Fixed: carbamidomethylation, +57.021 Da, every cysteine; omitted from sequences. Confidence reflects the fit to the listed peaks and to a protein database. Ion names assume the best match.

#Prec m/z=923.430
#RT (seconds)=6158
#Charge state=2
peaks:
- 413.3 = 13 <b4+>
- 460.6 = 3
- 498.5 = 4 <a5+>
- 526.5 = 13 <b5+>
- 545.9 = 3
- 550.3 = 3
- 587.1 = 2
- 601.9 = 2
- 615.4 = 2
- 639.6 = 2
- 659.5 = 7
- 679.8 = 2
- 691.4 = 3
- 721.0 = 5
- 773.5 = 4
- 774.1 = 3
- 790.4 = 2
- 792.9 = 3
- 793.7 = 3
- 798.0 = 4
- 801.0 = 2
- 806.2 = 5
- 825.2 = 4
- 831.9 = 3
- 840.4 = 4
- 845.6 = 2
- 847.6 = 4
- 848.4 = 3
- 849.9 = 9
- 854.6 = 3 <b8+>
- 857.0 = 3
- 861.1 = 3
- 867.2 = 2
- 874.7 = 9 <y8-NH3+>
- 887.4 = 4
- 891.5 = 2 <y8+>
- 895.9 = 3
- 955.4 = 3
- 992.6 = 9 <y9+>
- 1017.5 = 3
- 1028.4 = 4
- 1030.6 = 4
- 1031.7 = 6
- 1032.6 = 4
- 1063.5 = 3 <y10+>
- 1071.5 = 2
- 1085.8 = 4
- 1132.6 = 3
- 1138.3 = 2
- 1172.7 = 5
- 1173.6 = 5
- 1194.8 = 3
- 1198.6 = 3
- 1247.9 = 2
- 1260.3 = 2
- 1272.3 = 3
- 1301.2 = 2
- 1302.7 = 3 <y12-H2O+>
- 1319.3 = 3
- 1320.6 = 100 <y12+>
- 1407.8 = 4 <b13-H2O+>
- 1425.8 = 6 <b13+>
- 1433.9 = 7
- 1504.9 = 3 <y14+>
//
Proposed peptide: IDIALPCATQNEVSGEE, probability 90%
PTMs: only the fixed ones | Molecular formula: C76H124N20O31S | Theoretical neutral mass: 1844.8462 Da | Protein: NADP-specific glutamate dehydrogenase (gdh1, P78804) | Observed mass: 1844.845 Da | Residues the ladder does not order: I1-I3, P6-C7, Q10-V13, S14-E17

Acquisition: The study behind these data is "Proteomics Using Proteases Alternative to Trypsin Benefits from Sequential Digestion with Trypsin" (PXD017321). The sample derives from Schizosaccharomyces pombe OY26. Recorded for this sample: strain: oy26; material: whole cell lysate; extract: in-gel digest with GluC. Proteolysis: Glu-C. Fragmentation was carried out by CID, with LTQ Orbitrap Elite as the instrument. Fragment m/z values are accurate only to about 0.5.